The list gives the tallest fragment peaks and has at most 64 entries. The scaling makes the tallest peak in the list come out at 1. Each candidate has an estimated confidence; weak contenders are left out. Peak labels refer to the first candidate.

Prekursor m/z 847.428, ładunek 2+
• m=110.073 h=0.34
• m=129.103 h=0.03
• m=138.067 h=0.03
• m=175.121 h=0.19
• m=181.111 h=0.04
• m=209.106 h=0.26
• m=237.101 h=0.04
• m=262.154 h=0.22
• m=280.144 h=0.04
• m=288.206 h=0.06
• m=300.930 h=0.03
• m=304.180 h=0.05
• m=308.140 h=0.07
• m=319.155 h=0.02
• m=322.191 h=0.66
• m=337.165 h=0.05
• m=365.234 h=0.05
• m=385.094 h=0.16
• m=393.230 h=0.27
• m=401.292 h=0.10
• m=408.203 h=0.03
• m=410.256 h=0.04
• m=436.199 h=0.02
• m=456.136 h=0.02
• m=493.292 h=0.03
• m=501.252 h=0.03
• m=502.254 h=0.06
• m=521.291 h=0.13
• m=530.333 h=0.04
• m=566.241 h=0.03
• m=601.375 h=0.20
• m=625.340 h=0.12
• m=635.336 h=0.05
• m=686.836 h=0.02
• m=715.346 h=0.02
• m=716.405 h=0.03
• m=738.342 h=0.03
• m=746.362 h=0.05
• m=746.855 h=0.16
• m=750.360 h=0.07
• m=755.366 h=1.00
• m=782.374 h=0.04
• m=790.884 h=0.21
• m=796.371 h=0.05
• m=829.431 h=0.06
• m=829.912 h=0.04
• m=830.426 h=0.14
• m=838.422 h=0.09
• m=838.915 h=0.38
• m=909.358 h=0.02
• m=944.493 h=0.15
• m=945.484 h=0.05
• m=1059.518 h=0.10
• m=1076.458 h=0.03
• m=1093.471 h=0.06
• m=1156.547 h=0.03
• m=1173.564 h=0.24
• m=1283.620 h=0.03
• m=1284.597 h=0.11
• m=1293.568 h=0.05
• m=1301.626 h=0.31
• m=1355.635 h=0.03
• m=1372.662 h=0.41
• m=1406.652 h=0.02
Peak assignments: 755.366 y13^2; 322.191 b3; 1372.662 y12; 838.915 prec-NH3^2; 110.073 imm H; 1301.626 y11; 393.230 b4; 209.106 internal-AH; 1173.564 y10; 790.884 y14^2; 601.375 y5; 175.121 y1; 746.855 y13-NH3^2; 944.493 y8; 521.291 b5; 1284.597 y11-NH3; 1059.518 y9; 401.292 y3; 838.422 prec-H2O^2; 750.360 b7; 288.206 y2; 1093.471 b10; 746.362 y13-H2O^2; 304.180 b3-H2O; 365.234 a4; 1293.568 b12; 635.336 b6; 337.165 internal-HAQ; 530.333 y4; 181.111 internal-AH-CO; 782.374 y14-NH3^2; 280.144 internal-AHA; 1283.620 y11-H2O; 1355.635 y12-NH3; 1156.547 y10-NH3; 493.292 a5; 1076.458 b10-NH3; 408.203 internal-AHAQ; 716.405 y6; 686.836 y12^2; 1406.652 b13
What it could be: {"IAHAQNDNNDAELLR": "very high"}
Modifications: none
Calculated monoisotopic mass: 1692.8180 Da
Matched intensity: 82%
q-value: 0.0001
Neutral mass: 1692.841 Da

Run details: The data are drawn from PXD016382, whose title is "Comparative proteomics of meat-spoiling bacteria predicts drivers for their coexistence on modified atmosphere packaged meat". Recorded for this sample: material: bacterial cells; medium: meat simulation medium; time: exponential growth phase. Cleavage enzyme: trypsin. The instrument in this experiment was Q Exactive HF-X; ions were fragmented by HCD.